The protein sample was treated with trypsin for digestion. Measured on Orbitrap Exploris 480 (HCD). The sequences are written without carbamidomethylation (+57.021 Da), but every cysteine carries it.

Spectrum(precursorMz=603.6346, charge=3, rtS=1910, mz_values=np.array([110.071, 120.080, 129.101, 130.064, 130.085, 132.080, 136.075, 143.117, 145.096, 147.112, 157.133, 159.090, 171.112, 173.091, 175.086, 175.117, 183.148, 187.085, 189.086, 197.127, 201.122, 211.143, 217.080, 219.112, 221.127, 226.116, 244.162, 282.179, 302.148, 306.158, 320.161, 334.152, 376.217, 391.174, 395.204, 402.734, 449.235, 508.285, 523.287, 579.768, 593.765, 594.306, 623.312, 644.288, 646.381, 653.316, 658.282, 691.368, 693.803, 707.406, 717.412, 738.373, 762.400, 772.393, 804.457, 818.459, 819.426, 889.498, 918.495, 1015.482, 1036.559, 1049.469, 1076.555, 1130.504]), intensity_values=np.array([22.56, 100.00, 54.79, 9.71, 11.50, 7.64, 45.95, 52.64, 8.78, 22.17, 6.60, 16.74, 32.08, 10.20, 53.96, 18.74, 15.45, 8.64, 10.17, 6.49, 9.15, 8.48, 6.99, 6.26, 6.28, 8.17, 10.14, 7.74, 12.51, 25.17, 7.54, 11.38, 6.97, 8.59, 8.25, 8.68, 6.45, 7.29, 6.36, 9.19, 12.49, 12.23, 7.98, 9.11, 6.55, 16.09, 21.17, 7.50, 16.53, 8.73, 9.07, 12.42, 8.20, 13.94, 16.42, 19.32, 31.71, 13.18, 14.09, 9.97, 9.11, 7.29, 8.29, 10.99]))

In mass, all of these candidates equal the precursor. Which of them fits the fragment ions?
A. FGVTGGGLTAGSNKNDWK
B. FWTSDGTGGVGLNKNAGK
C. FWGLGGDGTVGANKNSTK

FWGLGGDGTVGANKNSTK, option C. The number of matched b and y ions is 1 for A, 3 for B and 11 for C.

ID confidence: 99%
Matched peaks:
ion	m/z
imm F	120.080
y1-H2O	129.101
y1-NH3	130.085
y1	147.112
imm W	159.090
a2	306.158
b2	334.152
b3	391.174
y4	449.235
y14++	653.316
y6	691.368
y16++	738.373
y7	762.400
y8	819.426
y9	918.495
y11	1076.555